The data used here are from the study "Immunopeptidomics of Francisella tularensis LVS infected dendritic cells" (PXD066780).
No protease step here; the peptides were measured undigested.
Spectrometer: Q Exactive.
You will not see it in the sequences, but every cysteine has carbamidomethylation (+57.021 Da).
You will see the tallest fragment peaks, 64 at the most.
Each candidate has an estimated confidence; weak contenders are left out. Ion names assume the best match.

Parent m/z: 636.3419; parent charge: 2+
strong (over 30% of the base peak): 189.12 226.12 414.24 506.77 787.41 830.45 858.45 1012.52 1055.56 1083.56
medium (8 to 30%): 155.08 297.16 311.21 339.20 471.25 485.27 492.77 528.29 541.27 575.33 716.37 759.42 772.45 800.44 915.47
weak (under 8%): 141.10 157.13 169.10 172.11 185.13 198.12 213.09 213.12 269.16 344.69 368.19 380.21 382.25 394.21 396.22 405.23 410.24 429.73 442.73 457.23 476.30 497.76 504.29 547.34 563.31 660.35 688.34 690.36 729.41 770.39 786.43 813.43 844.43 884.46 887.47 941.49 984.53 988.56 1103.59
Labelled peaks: 189.12: y2; 414.24: y5; 485.27: y6; 988.56: y10; 1103.59: y11; 169.10: b2; 541.27: b5; 688.34: b6; 787.41: b7; 394.21: b7^2+; 858.45: b8; 429.73: b8^2+; 1012.52: b10; 506.77: b10^2+; 1083.56: b11; 770.39: b7-NH3; 497.76: b10-H2O^2+; 141.10: a2; 660.35: a6; 759.42: a7; 830.45: a8; 984.53: a10; 1055.56: a11; 155.08: internal-PG; 157.13: internal-AL-CO; 185.13: internal-AL; 213.09: internal-PD; 226.12: internal-APG; 297.16: internal-APGA; 339.20: internal-PGAL; 405.23: internal-TRF; 504.29: internal-TRFV; 716.37: internal-PDTRFV
Suggested sequence: APDTRFVAPGALG - firm, 99%
Modified residues: none
Chemical formula: C57H90N16O17
Monoisotopic mass: 1270.6670 Da
Precursor error: +1.8 ppm
Share of listed intensity explained: 78%
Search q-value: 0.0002
Source protein: E3 ubiquitin-protein ligase RNF149 (Rnf149, Q3U2C5)
Position in protein: 89-101
Species: Mus musculus
Neutral mass: 1270.669 Da
Stretches of unproven order: A1-P2, T4-R5, P9-G10, L12-G13